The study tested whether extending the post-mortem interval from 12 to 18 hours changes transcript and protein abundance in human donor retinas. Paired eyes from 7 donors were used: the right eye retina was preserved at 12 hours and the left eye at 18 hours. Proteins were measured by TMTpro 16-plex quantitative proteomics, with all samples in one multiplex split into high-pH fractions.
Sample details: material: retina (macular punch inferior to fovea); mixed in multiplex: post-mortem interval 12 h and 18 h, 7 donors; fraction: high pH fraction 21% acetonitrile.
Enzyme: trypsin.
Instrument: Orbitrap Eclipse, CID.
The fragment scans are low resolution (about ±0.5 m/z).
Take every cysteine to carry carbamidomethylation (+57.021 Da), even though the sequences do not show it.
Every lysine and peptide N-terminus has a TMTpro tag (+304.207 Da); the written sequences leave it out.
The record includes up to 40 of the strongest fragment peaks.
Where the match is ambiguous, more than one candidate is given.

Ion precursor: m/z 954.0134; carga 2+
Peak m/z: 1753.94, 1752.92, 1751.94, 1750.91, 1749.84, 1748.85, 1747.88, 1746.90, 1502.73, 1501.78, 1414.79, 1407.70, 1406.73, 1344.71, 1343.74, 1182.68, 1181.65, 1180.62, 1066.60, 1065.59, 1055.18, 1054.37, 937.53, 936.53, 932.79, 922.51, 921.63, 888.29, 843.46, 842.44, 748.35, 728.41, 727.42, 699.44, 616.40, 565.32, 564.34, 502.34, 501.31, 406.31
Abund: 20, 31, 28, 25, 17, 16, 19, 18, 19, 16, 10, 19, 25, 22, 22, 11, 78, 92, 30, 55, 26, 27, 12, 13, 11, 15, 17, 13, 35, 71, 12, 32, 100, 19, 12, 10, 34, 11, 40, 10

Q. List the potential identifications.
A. TSAYPLQPEDVNLR
Est. probability: 0.99

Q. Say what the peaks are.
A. b4 = 727.42 | y10 = 1180.62 | y10 isotope = 1181.65 | y7 = 842.44 | b7 = 1065.59 | y4 = 501.31 | y7 isotope = 843.46 | b3 = 564.34 | b4 isotope = 728.41 | b10 = 1406.73 | y11 isotope = 1344.71 | y11 = 1343.74 | a4 = 699.44 | b10 isotope = 1407.70 | y13 = 1501.78 | y5 = 616.40 | b6 = 937.53 | y4 isotope = 502.34 | b1 = 406.31 | b3 isotope = 565.32 | y12 = 1414.79

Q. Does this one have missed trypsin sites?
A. No missed sites.